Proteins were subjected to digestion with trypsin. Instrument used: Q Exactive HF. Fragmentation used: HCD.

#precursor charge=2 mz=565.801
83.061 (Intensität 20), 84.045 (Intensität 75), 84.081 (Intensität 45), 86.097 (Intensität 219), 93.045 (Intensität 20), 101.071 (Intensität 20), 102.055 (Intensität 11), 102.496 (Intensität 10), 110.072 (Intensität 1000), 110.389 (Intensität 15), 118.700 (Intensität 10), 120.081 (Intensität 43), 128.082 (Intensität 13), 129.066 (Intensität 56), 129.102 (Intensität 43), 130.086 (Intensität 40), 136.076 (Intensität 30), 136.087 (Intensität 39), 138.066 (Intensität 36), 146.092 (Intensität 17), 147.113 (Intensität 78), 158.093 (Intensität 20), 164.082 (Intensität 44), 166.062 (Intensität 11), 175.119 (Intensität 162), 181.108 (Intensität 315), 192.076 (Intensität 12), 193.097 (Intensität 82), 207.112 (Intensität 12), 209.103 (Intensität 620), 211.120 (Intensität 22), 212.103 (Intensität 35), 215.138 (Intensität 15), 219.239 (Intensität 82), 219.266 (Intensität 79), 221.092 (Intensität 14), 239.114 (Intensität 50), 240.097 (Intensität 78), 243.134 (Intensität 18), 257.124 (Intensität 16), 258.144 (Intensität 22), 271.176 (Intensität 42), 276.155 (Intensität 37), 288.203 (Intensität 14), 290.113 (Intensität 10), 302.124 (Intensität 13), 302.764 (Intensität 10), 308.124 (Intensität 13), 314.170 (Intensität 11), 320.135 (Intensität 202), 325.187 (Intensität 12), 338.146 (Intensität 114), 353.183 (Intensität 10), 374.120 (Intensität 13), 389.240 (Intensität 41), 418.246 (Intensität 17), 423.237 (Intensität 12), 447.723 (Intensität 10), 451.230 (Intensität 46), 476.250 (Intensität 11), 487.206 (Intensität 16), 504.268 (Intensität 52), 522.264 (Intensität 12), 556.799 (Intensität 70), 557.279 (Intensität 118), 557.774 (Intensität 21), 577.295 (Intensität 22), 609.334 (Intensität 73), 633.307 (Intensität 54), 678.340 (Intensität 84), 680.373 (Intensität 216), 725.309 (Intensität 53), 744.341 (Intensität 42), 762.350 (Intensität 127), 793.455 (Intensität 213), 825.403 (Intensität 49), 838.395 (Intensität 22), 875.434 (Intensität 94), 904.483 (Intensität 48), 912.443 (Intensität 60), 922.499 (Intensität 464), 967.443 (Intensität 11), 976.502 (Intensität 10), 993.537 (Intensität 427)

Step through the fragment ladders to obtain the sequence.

The precursor m/z of 565.801 at charge 2+ translates to a neutral mass of 1129.587 Da.

The y series is read from the C-terminus and starts from water plus a proton (19.018):
y1 175.119: +156.101 = R
y2 288.203: +113.084 = L/I
y 609.334: +321.131 = an unread stretch
y 680.373: +71.039 = A
y 793.455: +113.082 = L/I
y 922.499: +129.044 = E
y 993.537: +71.038 = A
Subtracting the last y ion from MH+: 137.06 = H

The b series goes from the N-terminus, and its starting value is a proton (1.007):
b2 209.103: +208.096 = a gap, perhaps A + H
b3 338.146: +129.043 = E
b4 451.230: +113.084 = L/I
b5 522.264: +71.034 = A

Putting the steps together: HAELA[321.131]LR. This is not a full sequence. Any L could be I.

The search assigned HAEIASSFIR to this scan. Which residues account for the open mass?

SSF weighs 321.132, for the gap of 321.131.
Peptide mass: 1129.588 Da (calculated).

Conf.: very strong, 99%
Labelled peaks:
175.119	y1
288.203	y2
609.334	y5
680.373	y6
793.455	y7
922.499	y8
993.537	y9
209.103	b2
338.146	b3
451.230	b4
522.264	b5
158.093	y1-17
271.176	y2-17
418.246	y3-17
904.483	y8-18
976.502	y9-17
320.135	b3-18
181.108	a2
423.237	a4
556.799	p-18^2
215.138	int(EI-28)
243.134	int(EI)
314.170	int(AEI)
84.045	immonium E-18
86.097	immonium L/I
102.055	immonium E
110.072	immonium H
120.081	immonium F
Probable second peptide in the scan: GYSFTTTAER/2 at m/z 566.77, with b2 221.092, b3 308.124, y5 577.295, y6 678.340, y8 912.443